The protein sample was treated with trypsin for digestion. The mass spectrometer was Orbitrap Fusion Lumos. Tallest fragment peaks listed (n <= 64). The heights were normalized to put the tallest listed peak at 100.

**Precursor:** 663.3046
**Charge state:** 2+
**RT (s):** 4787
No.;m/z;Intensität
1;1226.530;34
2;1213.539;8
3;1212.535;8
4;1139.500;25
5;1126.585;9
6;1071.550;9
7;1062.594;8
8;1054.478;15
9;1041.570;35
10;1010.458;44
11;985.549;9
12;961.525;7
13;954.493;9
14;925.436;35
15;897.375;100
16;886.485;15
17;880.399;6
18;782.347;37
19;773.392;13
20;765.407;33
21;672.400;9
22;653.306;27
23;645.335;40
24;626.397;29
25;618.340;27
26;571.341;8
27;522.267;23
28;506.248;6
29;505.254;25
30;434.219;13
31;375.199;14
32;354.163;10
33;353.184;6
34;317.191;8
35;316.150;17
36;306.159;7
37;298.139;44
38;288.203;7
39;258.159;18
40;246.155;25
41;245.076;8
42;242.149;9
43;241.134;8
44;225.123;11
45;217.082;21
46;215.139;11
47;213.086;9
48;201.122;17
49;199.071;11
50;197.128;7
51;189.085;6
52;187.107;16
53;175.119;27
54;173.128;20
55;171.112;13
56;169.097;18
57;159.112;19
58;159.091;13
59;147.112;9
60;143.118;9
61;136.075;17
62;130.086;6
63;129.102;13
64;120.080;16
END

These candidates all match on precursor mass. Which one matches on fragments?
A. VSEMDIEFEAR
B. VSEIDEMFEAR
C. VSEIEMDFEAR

VSEIDEMFEAR, labeled B.

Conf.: firm
Fragment annotation: 120.080 is Imm-F; 159.112 is a2; 169.097 is b2-H2O; 175.119 is y1; 187.107 is b2; 189.085 is int. SE-CO; 199.071 is int. SE-H2O; 217.082 is int. SE; 245.076 is int. DE; 246.155 is y2; 298.139 is b3-H2O; 316.150 is b3; 375.199 is y3; 522.267 is y4; 653.306 is y5; 782.347 is y6; 897.375 is y7; 1010.458 is y8; 1139.500 is y9; 1226.530 is y10
Likely also present: LGTEC[Carbamidomethyl]FLAQMR, charge 2, m/z 663.32; its peaks: 171.112 is b2; 306.159 is y2; 434.219 is y3; 505.254 is y4; 618.340 is y5; 765.407 is y6; 925.436 is y7; 1054.478 is y8